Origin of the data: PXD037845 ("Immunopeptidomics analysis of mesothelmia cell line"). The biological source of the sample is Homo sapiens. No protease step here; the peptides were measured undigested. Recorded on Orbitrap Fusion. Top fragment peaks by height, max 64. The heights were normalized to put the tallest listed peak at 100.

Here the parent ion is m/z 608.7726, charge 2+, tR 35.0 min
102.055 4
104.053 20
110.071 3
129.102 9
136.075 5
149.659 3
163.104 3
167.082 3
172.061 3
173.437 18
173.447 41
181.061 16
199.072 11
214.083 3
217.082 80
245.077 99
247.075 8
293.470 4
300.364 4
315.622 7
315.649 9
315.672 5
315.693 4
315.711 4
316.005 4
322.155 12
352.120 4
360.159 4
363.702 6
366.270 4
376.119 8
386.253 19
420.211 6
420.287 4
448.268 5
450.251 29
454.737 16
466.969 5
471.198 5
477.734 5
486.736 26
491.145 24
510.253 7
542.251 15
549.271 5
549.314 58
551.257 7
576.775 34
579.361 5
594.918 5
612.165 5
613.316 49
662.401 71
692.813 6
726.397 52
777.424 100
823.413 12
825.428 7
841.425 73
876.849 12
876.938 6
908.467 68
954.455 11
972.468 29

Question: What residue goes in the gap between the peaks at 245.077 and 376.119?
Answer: Taking the difference yields 131.042, in agreement with methionine (M), residue mass 131.040.

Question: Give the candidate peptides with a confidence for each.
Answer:
1. DEMDLYKRM(ox) - 0.99

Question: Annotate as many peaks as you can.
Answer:
  322.155 y2
  450.251 y3
  613.316 y4
  726.397 y5
  363.702 y5 2+
  841.425 y6
  972.468 y7
  486.736 y7 2+
  551.257 y8 2+
  245.077 b2
  376.119 b3
  491.145 b4
  386.253 y3-CH4SO
  549.314 y4-CH4SO
  662.401 y5-CH4SO
  777.424 y6-CH4SO
  823.413 y6-H2O
  908.467 y7-CH4SO
  954.455 y7-H2O
  454.737 y7-CH4SO 2+
  477.734 y7-H2O 2+
  542.251 y8-H2O 2+
  217.082 a2
  576.775 precursor-CH4SO 2+
  247.075 MD internal
  360.159 MDL internal
  448.268 YKR internal
  102.055 E immonium
  104.053 M immonium
  136.075 Y immonium

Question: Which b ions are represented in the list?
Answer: b2, b3 and b4.